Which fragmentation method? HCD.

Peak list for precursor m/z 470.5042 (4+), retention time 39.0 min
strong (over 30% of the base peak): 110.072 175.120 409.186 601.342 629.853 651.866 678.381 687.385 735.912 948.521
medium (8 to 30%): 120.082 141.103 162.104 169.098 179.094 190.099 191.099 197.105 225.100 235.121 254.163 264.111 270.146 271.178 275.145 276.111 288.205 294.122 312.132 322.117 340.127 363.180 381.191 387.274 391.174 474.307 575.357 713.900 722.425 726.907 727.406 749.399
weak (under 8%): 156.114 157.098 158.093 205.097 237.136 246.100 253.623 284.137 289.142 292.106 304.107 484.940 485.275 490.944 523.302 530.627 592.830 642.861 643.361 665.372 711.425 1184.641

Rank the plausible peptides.
PSSHPATPRPEFTSVIR 0.99

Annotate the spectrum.
110.072	immonium H
120.082	immonium F
141.103	PA-CO internal
157.098	a2
158.093	y1-NH3
169.098	PA internal
175.120	y1
197.105	SH-CO internal
205.097	b4(2+)
225.100	SH internal
235.121	HP internal
253.623	b5(2+)
254.163	PR internal
270.146	PAT internal
271.178	y2-NH3
288.205	y2
289.142	b6(2+)
294.122	SSH-H2O internal
312.132	SSH internal
381.191	a4
387.274	y3
391.174	b4-H2O
409.186	b4
474.307	y4
490.944	y13(3+)
523.302	PATPR internal
575.357	y5
592.830	y10-NH3(2+)
601.342	y10(2+)
642.861	y11-H2O(2+)
643.361	y11-H2O(2+)+i
651.866	y11(2+)
678.381	y12-H2O(2+)
687.385	y12(2+)
722.425	y6
726.907	y13-H2O(2+)
727.406	y13-H2O(2+)+i
735.912	y13(2+)
948.521	y8
1184.641	y10-NH3

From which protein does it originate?
Neuronal PAS domain-containing protein 1 (NPAS1, Q99742), residues 483 to 499.

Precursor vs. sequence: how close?
Referenced to the computed m/z of 470.5010, the error is +6.9 ppm.

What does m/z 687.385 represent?
mz=687.385; ion=y12(2+); description=the last 12 residues (ATPRPEFTSVIR), charge 2+